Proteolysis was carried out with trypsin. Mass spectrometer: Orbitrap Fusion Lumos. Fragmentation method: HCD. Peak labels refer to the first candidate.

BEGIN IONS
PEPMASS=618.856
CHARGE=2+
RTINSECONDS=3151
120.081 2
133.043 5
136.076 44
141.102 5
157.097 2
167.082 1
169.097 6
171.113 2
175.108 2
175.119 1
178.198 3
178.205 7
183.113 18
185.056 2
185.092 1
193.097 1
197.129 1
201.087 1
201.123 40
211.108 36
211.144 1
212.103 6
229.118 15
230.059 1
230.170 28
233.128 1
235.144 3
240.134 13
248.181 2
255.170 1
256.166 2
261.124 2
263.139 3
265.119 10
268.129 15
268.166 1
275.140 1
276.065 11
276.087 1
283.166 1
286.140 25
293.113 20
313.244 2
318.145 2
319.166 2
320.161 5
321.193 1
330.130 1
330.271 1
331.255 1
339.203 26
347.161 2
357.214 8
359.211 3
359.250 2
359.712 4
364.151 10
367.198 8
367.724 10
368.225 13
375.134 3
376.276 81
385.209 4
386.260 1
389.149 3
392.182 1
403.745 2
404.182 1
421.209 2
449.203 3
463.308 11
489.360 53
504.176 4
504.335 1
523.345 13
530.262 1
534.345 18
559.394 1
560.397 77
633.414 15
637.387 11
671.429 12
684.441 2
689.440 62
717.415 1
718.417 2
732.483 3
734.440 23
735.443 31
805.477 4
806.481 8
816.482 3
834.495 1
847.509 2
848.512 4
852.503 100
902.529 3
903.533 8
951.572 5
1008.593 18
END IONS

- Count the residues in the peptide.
  Length: 9 residues.

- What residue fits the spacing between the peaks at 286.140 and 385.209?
  The gap is 99.069, which matches valine (V), residue mass 99.068.

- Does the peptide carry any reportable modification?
  Yes. The peptide carries the following: a TMT 6/10/11-plex tag on K9.

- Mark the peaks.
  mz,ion
852.503,y5
376.276,y1
560.397,y3
689.440,y4
489.360,y2
136.076,imm Y
201.123,a2
211.108,b2-H2O
230.170,cleaved tag
286.140,b3
293.113,internal-YE
1008.593,y7
229.118,b2
268.129,b3-H2O
671.429,y4-H2O
364.151,internal-YEA
265.119,internal-YE-CO
367.198,b4-H2O
357.214,a4
320.161,internal-GVY
951.572,y6
385.209,b4
235.144,internal-VY-CO
449.203,internal-GVYE
263.139,internal-VY
157.097,internal-VG
256.166,internal-VGV
359.250,y1-NH3
201.087,internal-EA
530.262,b5-H2O
834.495,y5-H2O
392.182,internal-VYE

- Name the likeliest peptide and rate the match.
  EVGVYEALK(tmt), probability 0.99

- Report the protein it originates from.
  Malate dehydrogenase, cytoplasmic (Mdh1, P14152), residues 206 to 214.

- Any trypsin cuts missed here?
  No, none.

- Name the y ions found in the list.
  y1, y2, y3, y4, y5, y6 and y7.

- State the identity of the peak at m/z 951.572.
  m/z: 951.572 | Ion: y6 | Description: the last 6 residues (VYEALK), charge 1+